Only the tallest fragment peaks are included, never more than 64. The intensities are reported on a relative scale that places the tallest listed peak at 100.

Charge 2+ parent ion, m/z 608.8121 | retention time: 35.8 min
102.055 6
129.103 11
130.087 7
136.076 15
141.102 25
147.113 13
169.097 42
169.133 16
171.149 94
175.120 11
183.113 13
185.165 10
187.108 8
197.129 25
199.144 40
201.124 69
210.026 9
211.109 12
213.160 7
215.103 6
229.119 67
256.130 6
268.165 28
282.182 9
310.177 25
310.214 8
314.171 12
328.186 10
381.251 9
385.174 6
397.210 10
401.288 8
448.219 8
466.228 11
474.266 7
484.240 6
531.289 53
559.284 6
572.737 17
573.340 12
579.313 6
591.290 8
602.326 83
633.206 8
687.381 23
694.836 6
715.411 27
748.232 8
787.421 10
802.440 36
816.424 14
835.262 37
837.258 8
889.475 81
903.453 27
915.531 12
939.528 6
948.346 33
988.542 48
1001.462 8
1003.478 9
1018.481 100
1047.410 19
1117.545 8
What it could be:
- VVN[Deamidated]SENGEVIR (very strong)
Modifications: deamidation on N3 | Chemical formula: C50H85N15O20 | Calculated monoisotopic mass: 1215.6095 Da | Precursor mass error: +0.1 ppm | Cleavages seen: 7 of 10 | Residues whose order the peaks leave open: G7-I10
Interpreted peaks:
102.055 6 immonium E
129.103 11 n/a
130.087 7 n/a
136.076 15 n/a
141.102 25 n/a
147.113 13 n/a
169.097 42 n/a
169.133 16 n/a
171.149 94 a2
175.120 11 y1
183.113 13 n/a
185.165 10 n/a
187.108 8 n/a
197.129 25 n/a
199.144 40 b2
201.124 69 n/a
210.026 9 n/a
211.109 12 n/a
213.160 7 n/a
215.103 6 n/a
229.119 67 n/a
256.130 6 n/a
268.165 28 n/a
282.182 9 n/a
310.177 25 n/a
310.214 8 n/a
314.171 12 b3
328.186 10 n/a
381.251 9 n/a
385.174 6 n/a
397.210 10 n/a
401.288 8 n/a
448.219 8 n/a
466.228 11 n/a
474.266 7 n/a
484.240 6 n/a
531.289 53 n/a
559.284 6 y10++
572.737 17 n/a
573.340 12 y5
579.313 6 n/a
591.290 8 n/a
602.326 83 n/a
633.206 8 n/a
687.381 23 y6
694.836 6 n/a
715.411 27 n/a
748.232 8 n/a
787.421 10 n/a
802.440 36 n/a
816.424 14 y7
835.262 37 n/a
837.258 8 n/a
889.475 81 n/a
903.453 27 y8
915.531 12 n/a
939.528 6 n/a
948.346 33 n/a
988.542 48 n/a
1001.462 8 y9-NH3
1003.478 9 n/a
1018.481 100 y9
1047.410 19 n/a
1117.545 8 y10

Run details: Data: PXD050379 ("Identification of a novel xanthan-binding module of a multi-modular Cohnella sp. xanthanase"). The sample under study is from Cohnella sp. Sample details: strain: 56 VKM B-36720; genome: JAZDQE000000000; material: culture supernatant (secretome); extract: in-gel tryptic digest. The protein sample was treated with trypsin for digestion. The mass spectrometer used was Q Exactive HF, with HCD as the fragmentation method.